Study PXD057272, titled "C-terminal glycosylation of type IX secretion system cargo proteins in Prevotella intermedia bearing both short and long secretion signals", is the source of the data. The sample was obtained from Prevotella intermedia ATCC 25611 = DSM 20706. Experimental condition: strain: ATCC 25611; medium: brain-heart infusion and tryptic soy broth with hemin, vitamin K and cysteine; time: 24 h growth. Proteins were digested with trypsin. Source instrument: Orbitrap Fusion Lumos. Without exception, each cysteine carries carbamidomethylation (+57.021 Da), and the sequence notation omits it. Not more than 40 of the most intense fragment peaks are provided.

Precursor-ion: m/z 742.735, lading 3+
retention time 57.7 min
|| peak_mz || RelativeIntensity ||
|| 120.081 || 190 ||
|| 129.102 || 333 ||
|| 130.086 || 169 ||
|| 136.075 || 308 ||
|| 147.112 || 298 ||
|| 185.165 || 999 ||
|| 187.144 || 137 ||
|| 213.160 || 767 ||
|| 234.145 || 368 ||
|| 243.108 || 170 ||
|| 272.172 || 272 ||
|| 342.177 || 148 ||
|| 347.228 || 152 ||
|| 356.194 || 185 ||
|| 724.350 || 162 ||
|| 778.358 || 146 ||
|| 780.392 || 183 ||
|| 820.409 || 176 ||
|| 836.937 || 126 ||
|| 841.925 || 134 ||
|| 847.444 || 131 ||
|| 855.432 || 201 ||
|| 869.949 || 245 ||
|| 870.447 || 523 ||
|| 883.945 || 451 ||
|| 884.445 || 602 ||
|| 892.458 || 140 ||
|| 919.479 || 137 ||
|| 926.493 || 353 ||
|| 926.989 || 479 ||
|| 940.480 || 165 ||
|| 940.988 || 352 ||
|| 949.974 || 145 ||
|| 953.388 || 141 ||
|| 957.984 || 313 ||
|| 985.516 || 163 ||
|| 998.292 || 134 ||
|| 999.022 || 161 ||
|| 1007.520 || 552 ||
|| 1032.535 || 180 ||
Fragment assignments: y1 147.112, y2 234.145, y3 347.228, y14²⁺ 780.392, y15²⁺ 836.937, y17²⁺ 957.984, y18²⁺ 1007.520, b2 213.160, y1-H2O 129.102, y1-NH3 130.086, y16-NH3²⁺ 892.458, a2 185.165, int. NQ 243.108, int. VNQ 342.177, int. NQI 356.194, imm(F) 120.081
Best hit: VIVNQIIPTEVGFFNGIISK + a potassium ion in place of a proton (+37.956 Da) (site open) 40%